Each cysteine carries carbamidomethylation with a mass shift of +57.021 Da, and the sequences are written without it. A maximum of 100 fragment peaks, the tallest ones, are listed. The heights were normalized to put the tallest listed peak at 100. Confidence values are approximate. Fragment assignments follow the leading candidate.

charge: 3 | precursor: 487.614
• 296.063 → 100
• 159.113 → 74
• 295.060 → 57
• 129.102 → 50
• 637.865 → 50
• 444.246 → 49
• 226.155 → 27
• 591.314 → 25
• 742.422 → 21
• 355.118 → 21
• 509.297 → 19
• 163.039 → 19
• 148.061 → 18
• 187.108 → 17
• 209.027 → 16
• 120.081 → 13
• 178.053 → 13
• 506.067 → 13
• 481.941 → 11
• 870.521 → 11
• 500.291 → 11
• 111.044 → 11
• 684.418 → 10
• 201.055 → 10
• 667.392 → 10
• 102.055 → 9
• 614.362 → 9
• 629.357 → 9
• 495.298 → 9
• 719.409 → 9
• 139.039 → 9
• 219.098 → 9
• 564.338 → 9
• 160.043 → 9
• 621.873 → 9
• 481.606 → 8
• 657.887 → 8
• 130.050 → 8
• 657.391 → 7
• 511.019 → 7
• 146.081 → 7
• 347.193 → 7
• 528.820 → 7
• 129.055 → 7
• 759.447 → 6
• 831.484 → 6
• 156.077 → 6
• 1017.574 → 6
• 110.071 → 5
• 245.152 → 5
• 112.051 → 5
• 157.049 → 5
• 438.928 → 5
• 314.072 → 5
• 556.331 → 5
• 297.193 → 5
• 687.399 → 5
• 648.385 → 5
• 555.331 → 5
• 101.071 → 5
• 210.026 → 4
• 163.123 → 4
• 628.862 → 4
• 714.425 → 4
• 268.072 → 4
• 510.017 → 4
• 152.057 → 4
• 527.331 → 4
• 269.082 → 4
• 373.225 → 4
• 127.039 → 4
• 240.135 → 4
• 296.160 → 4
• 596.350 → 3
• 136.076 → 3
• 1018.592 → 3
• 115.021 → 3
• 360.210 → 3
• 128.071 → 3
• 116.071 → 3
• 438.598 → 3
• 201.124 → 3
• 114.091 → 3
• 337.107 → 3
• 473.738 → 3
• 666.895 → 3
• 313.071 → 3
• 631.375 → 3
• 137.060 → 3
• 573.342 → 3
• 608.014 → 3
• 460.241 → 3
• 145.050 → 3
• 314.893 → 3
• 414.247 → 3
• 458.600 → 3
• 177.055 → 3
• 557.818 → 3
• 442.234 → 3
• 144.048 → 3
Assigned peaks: 148.06 = y1, 219.10 = y2, 347.19 = y3, 444.25 = y4, 591.31 = y5, 296.16 = y5(2+), 719.41 = y6, 360.21 = y6(2+), 637.87 = y11(2+), 687.40 = y12(2+), 458.60 = y12(3+), 187.11 = b2, 414.25 = b4, 527.33 = b5, 614.36 = b6, 742.42 = b7, 870.52 = b8, 509.30 = b9(2+), 557.82 = b10(2+), 621.87 = b11(2+), 657.39 = b12(2+), 130.05 = y1-18, 628.86 = y11-18(2+), 629.36 = y11-17(2+), 240.14 = b3-18, 596.35 = b6-18, 500.29 = b9-18(2+), 648.39 = b12-18(2+), 159.11 = a2, 714.43 = a7, 481.61 = precursor-18(3+), 481.94 = precursor-17(3+), 201.12 = int. LS, 226.16 = int. PK, 297.19 = int. PKA, 373.23 = int. KFP, 101.07 = immonium Q, 102.06 = immonium E, 120.08 = immonium F, 657.89 = b12(2+) M+1
Top hit: SVARLSQKFPKAE
P(correct): 99%
Runners-up: none found
Share of listed intensity explained: 48%; Bonds covered: 11 of 12; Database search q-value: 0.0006; Protein: Albumin (ALB, P02769); Location: 238-250; Species: Bos taurus

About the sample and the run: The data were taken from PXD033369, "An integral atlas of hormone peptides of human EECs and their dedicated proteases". Sample from Homo sapiens. Sample conditions: genotype: CPE knockout. No digest: the peptides were measured without adding a protease. Data acquired on Orbitrap Exploris 480.